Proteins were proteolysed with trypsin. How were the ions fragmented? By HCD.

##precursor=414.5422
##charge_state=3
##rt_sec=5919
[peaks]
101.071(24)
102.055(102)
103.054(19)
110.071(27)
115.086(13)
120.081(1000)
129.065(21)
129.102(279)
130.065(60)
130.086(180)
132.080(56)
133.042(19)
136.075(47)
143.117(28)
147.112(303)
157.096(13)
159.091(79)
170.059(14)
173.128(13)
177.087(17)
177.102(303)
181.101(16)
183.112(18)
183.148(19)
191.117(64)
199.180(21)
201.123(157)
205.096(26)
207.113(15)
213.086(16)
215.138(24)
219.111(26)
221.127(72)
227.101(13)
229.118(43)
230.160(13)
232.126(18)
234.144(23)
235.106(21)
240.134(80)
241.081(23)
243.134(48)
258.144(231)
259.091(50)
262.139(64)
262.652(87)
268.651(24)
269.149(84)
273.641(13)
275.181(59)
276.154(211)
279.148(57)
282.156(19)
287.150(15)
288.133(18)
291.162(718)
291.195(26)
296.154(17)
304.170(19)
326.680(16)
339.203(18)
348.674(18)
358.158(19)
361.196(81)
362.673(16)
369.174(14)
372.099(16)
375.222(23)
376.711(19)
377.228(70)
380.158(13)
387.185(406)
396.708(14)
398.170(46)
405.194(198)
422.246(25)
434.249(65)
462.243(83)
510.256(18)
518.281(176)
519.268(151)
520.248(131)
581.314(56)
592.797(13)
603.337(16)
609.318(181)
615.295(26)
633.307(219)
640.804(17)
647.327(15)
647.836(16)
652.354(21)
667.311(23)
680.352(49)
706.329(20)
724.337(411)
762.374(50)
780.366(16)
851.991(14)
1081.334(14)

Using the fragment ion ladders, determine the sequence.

At charge 3+, a precursor m/z of 414.5422 gives a neutral mass of 1240.605 Da.

Series: y; read from: C-terminus; start: water plus a proton (19.018):
y1 147.112: +128.094 = K
y2 276.154: +129.042 = E
y3 405.194: +129.040 = E
y4 518.281: +113.087 = L/I
y5 633.307: +115.026 = D
y6 780.366: +147.059 = F
Beyond the last y ion, up to the whole peptide (MH+): 461.25 = a stretch that the mass alone does not identify

With a proton (1.007) as the starting point, the b ladder from the N-terminus reads:
b2 205.096: +204.089 = a gap that fits F + G (order open)
b3 361.196: +156.100 = R
b4 462.243: +101.047 = T
b5 609.318: +147.075 = F
b6 724.337: +115.019 = D

These singly charged ions give only part of the sequence: <204.089>RTFDLEEK. L stands for leucine or isoleucine, which have the same mass.

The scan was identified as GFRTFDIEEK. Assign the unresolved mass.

204.089 = GF (calculated 204.090)
Calculated mass 1240.609 Da; observed 1240.605 Da.

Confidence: 0.99
What each peak is:
m/z 102.06: imm E
m/z 120.08: imm F
m/z 129.10: y1-18
m/z 130.09: y1-17
m/z 147.11: y1
m/z 177.10: a2
m/z 181.10: b3^2
m/z 201.12: DI-28 internal
m/z 205.10: b2
m/z 215.14: IE-28 internal
m/z 229.12: DI internal
m/z 241.08: EE-18 internal
m/z 243.13: IE internal
m/z 258.14: y2-18
m/z 259.09: EE internal
m/z 276.15: y2
m/z 296.15: b5-18^2
m/z 358.16: DIE internal
m/z 361.20: b3
m/z 362.67: b6^2
m/z 387.19: y3-18
m/z 405.19: y3
m/z 434.25: a4
m/z 462.24: b4
m/z 510.26: y8-18^2
m/z 518.28: y4
m/z 519.27: y8^2
m/z 520.25: RTFD internal
m/z 581.31: a5
m/z 592.80: y9^2
m/z 609.32: b5
m/z 615.30: y5-18
m/z 633.31: y5
m/z 706.33: b6-18
m/z 724.34: b6
m/z 762.37: y6-18
m/z 780.37: y6